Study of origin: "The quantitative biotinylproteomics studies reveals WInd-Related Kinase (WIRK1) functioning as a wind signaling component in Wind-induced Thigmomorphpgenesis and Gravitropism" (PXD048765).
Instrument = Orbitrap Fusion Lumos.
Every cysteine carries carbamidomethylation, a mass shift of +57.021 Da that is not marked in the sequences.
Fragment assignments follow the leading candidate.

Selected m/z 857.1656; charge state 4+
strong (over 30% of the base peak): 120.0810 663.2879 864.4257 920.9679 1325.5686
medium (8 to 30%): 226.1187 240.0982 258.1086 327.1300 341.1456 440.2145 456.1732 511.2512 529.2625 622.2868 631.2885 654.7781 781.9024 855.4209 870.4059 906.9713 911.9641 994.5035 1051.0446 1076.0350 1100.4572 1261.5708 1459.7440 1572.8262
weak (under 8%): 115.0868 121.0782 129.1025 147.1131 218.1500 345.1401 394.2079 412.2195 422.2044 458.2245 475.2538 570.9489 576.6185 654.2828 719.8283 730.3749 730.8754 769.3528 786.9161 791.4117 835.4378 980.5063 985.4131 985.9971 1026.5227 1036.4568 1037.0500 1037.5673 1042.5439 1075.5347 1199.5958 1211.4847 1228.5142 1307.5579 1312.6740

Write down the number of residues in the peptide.
Its length is 30 residues.

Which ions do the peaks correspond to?
147.1131 [y1], 218.1500 [y2], 475.2538 [y4], 622.2868 [y5], 769.3528 [y6], 870.4059 [y7], 1100.4572 [y9], 1228.5142 [y10], 1325.5686 [y11], 663.2879 [y11++], 719.8283 [y12++], 258.1086 [b2], 345.1401 [b3], 458.2245 [b4], 529.2625 [b5], 864.4257 [b16++], 576.6185 [b16+++], 920.9679 [b17++], 994.5035 [b18++], 1051.0446 [b19++], 129.1025 [y1-H2O], 1036.4568 [y9-CH4SO], 1211.4847 [y10-NH3], 1261.5708 [y11-CH4SO], 1307.5579 [y11-H2O], 631.2885 [y11-CH4SO++], 654.2828 [y11-H2O++], 654.7781 [y11-NH3++], 240.0982 [b2-H2O], 327.1300 [b3-H2O], 440.2145 [b4-H2O], 511.2512 [b5-H2O], 781.9024 [b15-H2O++], 855.4209 [b16-H2O++], 911.9641 [b17-H2O++], 985.9971 [b18-NH3++], 226.1187 [internal PQ], 341.1456 [internal PQD], 456.1732 [internal PQDD], 120.0810 [F immonium]

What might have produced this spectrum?
EQSLAPFDKLHTGVGM(+15.99)IFLPQDDTFM(+15.99)QEAK
How sure: 99%

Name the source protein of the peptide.
Ferredoxin-dependent glutamate synthase 1, chloroplastic/mitochondrial (GLU1, Q9ZNZ7), residues 166 to 195.